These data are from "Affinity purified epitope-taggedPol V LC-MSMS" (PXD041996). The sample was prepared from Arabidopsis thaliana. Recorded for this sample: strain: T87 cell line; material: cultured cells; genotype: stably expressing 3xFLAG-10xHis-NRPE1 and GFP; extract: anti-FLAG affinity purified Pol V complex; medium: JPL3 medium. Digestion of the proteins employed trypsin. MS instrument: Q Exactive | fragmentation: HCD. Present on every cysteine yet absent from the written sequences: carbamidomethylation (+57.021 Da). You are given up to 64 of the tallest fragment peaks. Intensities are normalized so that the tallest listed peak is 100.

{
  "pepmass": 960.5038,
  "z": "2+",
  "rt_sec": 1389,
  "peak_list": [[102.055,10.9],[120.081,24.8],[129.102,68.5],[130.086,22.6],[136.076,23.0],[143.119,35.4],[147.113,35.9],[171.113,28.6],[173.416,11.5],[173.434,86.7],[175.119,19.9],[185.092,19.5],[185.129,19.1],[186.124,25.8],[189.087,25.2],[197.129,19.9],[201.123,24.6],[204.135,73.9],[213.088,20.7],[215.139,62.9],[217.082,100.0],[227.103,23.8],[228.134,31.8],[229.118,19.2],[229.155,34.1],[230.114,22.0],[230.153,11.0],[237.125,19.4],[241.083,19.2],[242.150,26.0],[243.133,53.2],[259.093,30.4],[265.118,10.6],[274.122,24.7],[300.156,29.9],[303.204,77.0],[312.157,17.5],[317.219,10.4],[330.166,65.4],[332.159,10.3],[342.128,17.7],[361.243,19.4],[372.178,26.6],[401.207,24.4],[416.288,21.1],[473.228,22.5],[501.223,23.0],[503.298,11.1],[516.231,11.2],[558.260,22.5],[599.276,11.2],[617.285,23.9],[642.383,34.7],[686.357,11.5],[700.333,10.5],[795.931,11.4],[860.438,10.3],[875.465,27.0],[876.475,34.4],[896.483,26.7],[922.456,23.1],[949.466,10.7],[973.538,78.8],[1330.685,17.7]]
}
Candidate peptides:
- SELADTTTKPFSPEIVGK, confident, 99%
Mods: none; Elemental formula: C85H138N20O30; Monoisotopic mass: 1918.9888 Da; Error: +2.2 ppm; Intensity explained: 45%; Cleavages seen: 11 of 17; Observed mass: 1918.993 Da; Peptide ends: one end was not made by the enzyme; Stretches of unproven order: S1-E2, T7-K9, P10-S12, P13-E14
Assignments: 217.082 b2; 973.538 y9; 303.204 y3; 204.135 y2; 129.102 y1-H2O; 330.166 b3; 147.113 y1; 642.383 y6; 300.156 internal-LAD; 186.124 y2-H2O; 189.087 a2; 120.081 imm. F; 401.207 b4; 617.285 b6; 130.086 y1-NH3; 558.260 internal-PFSPE; 416.288 y4; 312.157 b3-H2O; 795.931 y15²⁺; 599.276 b6-H2O; 516.231 b5; 102.055 imm. E; 332.159 internal-PFS